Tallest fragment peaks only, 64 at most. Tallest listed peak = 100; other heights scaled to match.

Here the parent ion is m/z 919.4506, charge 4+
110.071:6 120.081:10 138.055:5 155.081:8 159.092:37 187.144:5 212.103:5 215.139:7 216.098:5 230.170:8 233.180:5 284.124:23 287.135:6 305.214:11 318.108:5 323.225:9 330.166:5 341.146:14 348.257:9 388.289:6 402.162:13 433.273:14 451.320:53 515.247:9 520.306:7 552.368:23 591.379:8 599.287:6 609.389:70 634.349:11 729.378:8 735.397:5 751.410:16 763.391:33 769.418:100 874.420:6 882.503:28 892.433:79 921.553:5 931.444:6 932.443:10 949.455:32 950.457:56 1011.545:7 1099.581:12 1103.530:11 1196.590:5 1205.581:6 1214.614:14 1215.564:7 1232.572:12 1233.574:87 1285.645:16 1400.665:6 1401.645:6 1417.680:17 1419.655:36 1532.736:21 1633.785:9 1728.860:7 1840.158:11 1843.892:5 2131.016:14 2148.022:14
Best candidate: [TMTpro]-QSNEEGPGEWLTLDSQAIMADSEIC[Carbamidomethyl]GTK[TMTpro] (very high)
Modified residues: a TMTpro tag on the N-terminus, carbamidomethylation on C25 and a TMTpro tag on K28; Formula: C143[13C]14H250N36[15N]4O56S2; Backbone bonds with an ion: 14 of 27; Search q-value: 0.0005; Observed mass: 3673.773 Da; Residues whose order the peaks leave open: P7-G8, W10-S22
Peak identities: 155.081 (GP internal), 159.092 (imm(W)), 187.144 (LT-CO internal), 212.103 (GPG internal), 215.139 (LT internal), 216.098 (SQ internal), 284.124 (EGP internal), 287.135 (SQA internal), 305.214 (whole tag), 330.166 (TLD internal), 341.146 (EGPG internal), 402.162 (DSQA internal), 433.273 (b(1)), 451.320 (y(1)), 520.306 (b(2)), 552.368 (y(2)), 591.379 (y(3)-H2O), 609.389 (y(3)), 634.349 (b(3)), 735.397 (a(4)), 751.410 (y(4)-H2O), 763.391 (b(4)), 769.418 (y(4)), 874.420 (b(5)-H2O), 882.503 (y(5)), 892.433 (b(5)), 931.444 (b(6)-H2O), 949.455 (b(6)), 1011.545 (y(6)), 1103.530 (b(8)), 1232.572 (b(9))

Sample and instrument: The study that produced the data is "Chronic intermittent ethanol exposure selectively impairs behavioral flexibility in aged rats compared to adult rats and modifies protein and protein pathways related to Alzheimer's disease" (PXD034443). The sample analysed here came from Rattus norvegicus. Sample details: material: hippocampus; time: aged (70 weeks old at start); tmt mix: ethanol gavage and water gavage rats; fraction: 16. The protease here was trypsin. Note that the instrument was Q Exactive HF.